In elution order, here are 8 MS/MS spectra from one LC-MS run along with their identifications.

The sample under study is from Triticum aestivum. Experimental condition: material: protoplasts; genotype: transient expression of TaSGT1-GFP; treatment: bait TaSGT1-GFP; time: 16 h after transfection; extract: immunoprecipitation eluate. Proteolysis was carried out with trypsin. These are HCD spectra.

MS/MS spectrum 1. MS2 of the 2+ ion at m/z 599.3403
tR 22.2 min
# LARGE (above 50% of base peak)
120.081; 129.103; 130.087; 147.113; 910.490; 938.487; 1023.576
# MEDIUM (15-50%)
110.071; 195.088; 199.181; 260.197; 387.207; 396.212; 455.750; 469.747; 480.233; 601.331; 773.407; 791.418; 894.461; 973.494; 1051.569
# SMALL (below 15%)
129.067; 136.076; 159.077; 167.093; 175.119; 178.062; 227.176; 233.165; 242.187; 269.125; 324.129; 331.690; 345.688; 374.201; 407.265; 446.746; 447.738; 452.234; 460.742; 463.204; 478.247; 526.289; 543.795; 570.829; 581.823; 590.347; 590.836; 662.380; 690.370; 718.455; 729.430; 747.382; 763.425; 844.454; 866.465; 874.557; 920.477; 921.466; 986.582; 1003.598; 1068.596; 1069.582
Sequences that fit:
  GHERPLTFLK, 99%
Ion assignments: y1 +K = 147.113, y2 +L = 260.197, y3 +F = 407.265, y6 +PLT = 718.455, y7 +R = 874.557, y8 +E = 1003.598, y9++ +H = 570.829, b2 +GH = 195.088, b3 +E = 324.129, b4 +R = 480.233, b6 +PL = 690.370, b6++ = 345.688, b7 +T = 791.418, b7++ = 396.212, b8 +F = 938.487, b8++ = 469.747, b9 +L = 1051.569, b9++ = 526.289, y1-H2O = 129.103, y1-NH3 = 130.087, y2-H2O = 242.187, b4-NH3 = 463.204, b7-H2O = 773.407, b7-H2O++ = 387.207, b8-H2O = 920.477, b8-NH3 = 921.466, b8-H2O++ = 460.742, a2 = 167.093, a4 = 452.234, a6 = 662.380, a7 = 763.425, a8 = 910.490, a9 = 1023.576, immonium H = 110.071, immonium F = 120.081

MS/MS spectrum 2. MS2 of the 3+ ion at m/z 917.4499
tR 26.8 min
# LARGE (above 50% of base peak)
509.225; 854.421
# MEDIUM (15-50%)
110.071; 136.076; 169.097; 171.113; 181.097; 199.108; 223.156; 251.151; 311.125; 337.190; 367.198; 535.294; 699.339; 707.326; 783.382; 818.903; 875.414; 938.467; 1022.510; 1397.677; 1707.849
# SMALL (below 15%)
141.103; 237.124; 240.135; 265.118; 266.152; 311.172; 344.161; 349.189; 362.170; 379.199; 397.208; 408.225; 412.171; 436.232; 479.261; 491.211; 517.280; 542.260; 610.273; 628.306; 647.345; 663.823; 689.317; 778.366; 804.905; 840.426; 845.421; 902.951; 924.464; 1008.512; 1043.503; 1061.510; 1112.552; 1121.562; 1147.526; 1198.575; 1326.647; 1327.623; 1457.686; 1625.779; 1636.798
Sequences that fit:
  HLGGAVSSSQHHGAAPAAAPAPAPTPTYE, 99%
Ion assignments: y2 +YE = 311.125, y3 +T = 412.171, y4 +P = 509.225, y5 +T = 610.273, y6 +P = 707.326, y7 +A = 778.366, y8 +P = 875.414, y10 +PA = 1043.503, y18++ = 845.421, b2 +HL = 251.151, b5 +GGA = 436.232, b6 +V = 535.294, b10 = 924.464, b11 +H = 1061.510, b12 +H = 1198.575, b13++ +G = 628.306, b14 +A = 1326.647, b14++ = 663.823, b15 +A = 1397.677, b15++ = 699.339, b17++ +PA = 783.382, b18 +A = 1636.798, b18++ = 818.903, b19 +A = 1707.849, b19++ = 854.421, b20++ +P = 902.951, b21++ +A = 938.467, b23++ +PA = 1022.510, b25++ +PT = 1121.562, y4-H2O = 491.211, y6-H2O = 689.317, b6-H2O = 517.280, b25-H2O++ = 1112.552, a2 = 223.156, internal-AP-CO = 141.103, internal-AP = 169.097, internal-LG = 171.113, internal-PT-H2O = 181.097, internal-PT = 199.108, internal-TY-CO = 237.124, internal-AAP = 240.135, internal-TY = 265.118, internal-PAP = 266.152, internal-AAPA = 311.172, internal-APAP = 337.190, internal-PTY-H2O = 344.161, internal-PTY = 362.170, internal-PAPT = 367.198, internal-PTPT = 397.208, internal-PAAAP = 408.225, internal-PAAAPA = 479.261, immonium H = 110.071, immonium Y = 136.076

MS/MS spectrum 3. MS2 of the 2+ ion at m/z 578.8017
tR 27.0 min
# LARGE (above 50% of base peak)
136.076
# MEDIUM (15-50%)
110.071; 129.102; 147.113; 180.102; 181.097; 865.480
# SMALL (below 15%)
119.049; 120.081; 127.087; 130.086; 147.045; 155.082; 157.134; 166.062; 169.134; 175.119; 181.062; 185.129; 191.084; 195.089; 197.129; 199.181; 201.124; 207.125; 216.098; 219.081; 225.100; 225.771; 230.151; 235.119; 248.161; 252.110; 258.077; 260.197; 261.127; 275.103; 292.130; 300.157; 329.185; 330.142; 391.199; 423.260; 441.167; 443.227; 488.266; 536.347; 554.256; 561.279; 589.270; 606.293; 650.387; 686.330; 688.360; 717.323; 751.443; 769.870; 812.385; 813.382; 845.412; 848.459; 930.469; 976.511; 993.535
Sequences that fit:
  YQNTNLYLK, 99%
Ion assignments: y1 +K = 147.113, y2 +L = 260.197, y3 +Y = 423.260, y4 +L = 536.347, y5 +N = 650.387, y6 +T = 751.443, y7 +N = 865.480, y8 +Q = 993.535, b2 +YQ = 292.130, y1-H2O = 129.102, y1-NH3 = 130.086, y7-NH3 = 848.459, y8-NH3 = 976.511, y8-H2O++ = 488.266, b2-NH3 = 275.103, b6-NH3 = 717.323, internal-NT = 216.098, internal-TNL = 329.185, internal-NTN = 330.142, internal-NLY = 391.199, internal-NTNL = 443.227, immonium Y = 136.076

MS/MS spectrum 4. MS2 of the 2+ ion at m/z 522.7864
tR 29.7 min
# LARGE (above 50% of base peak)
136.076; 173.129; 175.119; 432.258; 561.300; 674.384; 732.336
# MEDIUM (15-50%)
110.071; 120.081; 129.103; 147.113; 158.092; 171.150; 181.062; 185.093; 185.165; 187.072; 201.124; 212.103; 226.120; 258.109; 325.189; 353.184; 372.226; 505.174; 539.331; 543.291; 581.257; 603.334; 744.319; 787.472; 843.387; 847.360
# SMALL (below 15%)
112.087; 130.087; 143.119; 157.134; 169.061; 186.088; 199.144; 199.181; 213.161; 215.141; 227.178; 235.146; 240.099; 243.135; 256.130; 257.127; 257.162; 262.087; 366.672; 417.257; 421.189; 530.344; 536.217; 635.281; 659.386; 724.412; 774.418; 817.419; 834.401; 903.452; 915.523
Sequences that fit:
  EGALLEGTVR, 99%
Ion assignments: y1 +R = 175.119, y4 +GTV = 432.258, y5 +E = 561.300, y6 +L = 674.384, y7 +L = 787.472, y9 +GA = 915.523, b2 +EG = 187.072, b3 +A = 258.109, y1-NH3 = 158.092, y2-NH3 = 257.162, y5-H2O = 543.291, b2-H2O = 169.061, b3-H2O = 240.099, b4-H2O = 353.184, immonium R-NH3 = 112.087
Apparently also in the isolation window: VVDPVDMDR/2 at m/z 523.25, with b2 = 199.144, y3 = 421.189, y4 = 536.217, y5 = 635.281, y6 = 732.336, y7 = 847.360

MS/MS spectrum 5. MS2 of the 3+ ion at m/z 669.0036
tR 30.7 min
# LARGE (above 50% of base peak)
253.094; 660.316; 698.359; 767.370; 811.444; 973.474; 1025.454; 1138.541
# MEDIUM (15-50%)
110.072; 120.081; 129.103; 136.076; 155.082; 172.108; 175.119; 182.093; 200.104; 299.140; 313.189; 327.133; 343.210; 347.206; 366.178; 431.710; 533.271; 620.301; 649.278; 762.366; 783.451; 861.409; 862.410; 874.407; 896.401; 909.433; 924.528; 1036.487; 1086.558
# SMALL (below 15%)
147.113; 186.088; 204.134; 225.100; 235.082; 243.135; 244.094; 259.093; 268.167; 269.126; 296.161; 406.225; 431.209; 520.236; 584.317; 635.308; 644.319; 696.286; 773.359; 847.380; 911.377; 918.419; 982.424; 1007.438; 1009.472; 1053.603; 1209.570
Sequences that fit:
  RIENANILVANTAM[Oxidation]DTDK, 90%
Ion assignments: y1 +K = 147.113, y6 = 696.286, y8 +NT = 911.377, y9 +A = 982.424, b5 = 584.317, b6 +N = 698.359, b7 +I = 811.444, b7++ = 406.225, b8 +L = 924.528, y1-H2O = 129.103, y8-CH4SO = 847.380, y9-CH4SO = 918.419, a7 = 783.451
Apparently also in the isolation window: GGADQFIEESER/2 at m/z 669.30, with y1 = 175.119, b3 = 186.088, y4 = 520.236, y5 = 649.278, y6 = 762.366, y7 = 909.433

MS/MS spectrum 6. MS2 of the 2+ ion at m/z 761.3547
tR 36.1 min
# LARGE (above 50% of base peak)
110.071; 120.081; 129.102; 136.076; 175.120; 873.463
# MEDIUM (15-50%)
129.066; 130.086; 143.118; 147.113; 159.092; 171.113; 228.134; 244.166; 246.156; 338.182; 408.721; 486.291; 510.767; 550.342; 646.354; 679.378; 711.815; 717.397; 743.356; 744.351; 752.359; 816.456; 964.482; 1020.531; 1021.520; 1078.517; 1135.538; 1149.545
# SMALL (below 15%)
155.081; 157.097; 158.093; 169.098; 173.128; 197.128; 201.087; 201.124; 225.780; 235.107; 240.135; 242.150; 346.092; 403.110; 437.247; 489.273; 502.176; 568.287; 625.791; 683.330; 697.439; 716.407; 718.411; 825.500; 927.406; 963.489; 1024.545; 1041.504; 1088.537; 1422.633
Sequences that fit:
  VGDDDFGHELVYR, 99%
Ion assignments: y1 +R = 175.120, y2 +Y = 338.182, y3 +V = 437.247, y4 +L = 550.342, y5 +E = 679.378, y6++ +H = 408.721, y7 +G = 873.463, y8 +F = 1020.531, y8++ = 510.767, y9 +D = 1135.538, y9++ = 568.287, y10++ +D = 625.791, y12 +GD = 1422.633, y12++ = 711.815, b2 +VG = 157.097, b5 +DDD = 502.176, y1-NH3 = 158.093, a2 = 129.102, precursor-H2O++ = 752.359, internal-GDDD = 403.110, immonium H = 110.071, immonium F = 120.081, immonium Y = 136.076

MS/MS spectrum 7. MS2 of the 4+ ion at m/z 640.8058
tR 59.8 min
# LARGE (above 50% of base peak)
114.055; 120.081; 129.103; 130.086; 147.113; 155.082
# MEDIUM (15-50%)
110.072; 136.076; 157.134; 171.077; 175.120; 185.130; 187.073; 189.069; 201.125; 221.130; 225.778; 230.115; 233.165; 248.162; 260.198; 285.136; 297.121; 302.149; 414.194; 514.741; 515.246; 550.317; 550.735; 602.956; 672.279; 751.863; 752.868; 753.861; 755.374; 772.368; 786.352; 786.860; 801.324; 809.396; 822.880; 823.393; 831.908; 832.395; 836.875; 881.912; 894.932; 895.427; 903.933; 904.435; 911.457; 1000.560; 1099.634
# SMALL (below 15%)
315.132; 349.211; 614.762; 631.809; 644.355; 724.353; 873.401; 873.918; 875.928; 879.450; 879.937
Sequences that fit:
  FHEGGSGEQGGVMGMVGSLAHQFLK, 90%
Ion assignments: y1 +K = 147.113, y2 +L = 260.198, y9 = 1000.560, y10 +V = 1099.634, y10++ = 550.317, y12++ +GM = 644.355, b2 +FH = 285.136, b7 = 672.279, b8 +E = 801.324, y1-H2O = 129.103, y1-NH3 = 130.086, internal-GEQ-H2O = 297.121, internal-GEQ = 315.132, immonium H = 110.072, immonium F = 120.081

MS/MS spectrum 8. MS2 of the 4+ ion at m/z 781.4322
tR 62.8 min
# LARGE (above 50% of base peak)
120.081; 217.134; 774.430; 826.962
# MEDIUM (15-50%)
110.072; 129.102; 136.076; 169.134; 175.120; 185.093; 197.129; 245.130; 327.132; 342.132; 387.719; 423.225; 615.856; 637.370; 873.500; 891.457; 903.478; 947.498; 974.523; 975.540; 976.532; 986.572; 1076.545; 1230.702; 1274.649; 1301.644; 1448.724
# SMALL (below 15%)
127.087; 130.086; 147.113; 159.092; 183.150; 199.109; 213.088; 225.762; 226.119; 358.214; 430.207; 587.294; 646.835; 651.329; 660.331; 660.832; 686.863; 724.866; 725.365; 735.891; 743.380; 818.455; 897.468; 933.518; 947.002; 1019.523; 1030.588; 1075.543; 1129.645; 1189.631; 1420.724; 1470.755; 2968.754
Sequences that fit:
  VPFSAFRPVKPEDPPLDPFLVHTFTIR, 90%
Ion assignments: y1 +R = 175.120, y5 = 637.370, y6 +H = 774.430, y6++ = 387.719, y7 +V = 873.500, y8 +L = 986.572, y10 +PF = 1230.702, y10++ = 615.856, y14++ = 826.962, b2 +VP = 197.129, b10 = 1129.645, b13 +PED = 1470.755, b13++ = 735.891, b17++ = 947.002, y14-NH3++ = 818.455, a2 = 169.134, internal-DP-CO = 185.093, internal-DP = 213.088, internal-PF-CO = 217.134, internal-PF = 245.130, internal-PED = 342.132, internal-PFL = 358.214, internal-DPPL = 423.225, immonium H = 110.072, immonium F = 120.081, b17++ iso1 = 947.498